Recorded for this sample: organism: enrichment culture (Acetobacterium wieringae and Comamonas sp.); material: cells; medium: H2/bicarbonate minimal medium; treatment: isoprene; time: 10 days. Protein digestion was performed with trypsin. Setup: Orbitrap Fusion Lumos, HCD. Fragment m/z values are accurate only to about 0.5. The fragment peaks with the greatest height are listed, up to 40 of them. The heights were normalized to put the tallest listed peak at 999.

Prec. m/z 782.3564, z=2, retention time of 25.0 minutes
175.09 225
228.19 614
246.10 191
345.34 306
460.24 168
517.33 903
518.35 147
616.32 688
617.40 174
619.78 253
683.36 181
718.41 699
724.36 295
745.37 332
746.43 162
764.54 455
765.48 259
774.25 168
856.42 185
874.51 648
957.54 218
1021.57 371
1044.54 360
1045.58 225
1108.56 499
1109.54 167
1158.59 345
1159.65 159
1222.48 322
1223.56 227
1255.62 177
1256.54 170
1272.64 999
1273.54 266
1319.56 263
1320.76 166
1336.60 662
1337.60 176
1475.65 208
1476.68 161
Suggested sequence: VQNNSM(+15.99)EEVGDVAR, very high, 99%
Precursor mass error: -0.8 ppm; Intensity explained: 58%; Bonds covered: 12 of 13; Precursor neutral mass: 1562.698 Da; Stretches of unproven order: V1-Q2
Labelled peaks: 175.09 is y1; 228.19 is b2; 246.10 is y2; 345.34 is y3; 460.24 is y4; 517.33 is y5; 518.35 is y5 isotope; 616.32 is y6; 617.40 is y6 isotope; 745.37 is y7; 746.43 is y7 isotope; 774.25 is precursor-NH3++; 856.42 is y8-H2O; 874.51 is y8; 1021.57 is y9; 1108.56 is y10; 1109.54 is y10 isotope; 1222.48 is y11; 1223.56 is y11 isotope; 1319.56 is y12-NH3; 1336.60 is y12; 1337.60 is y12 isotope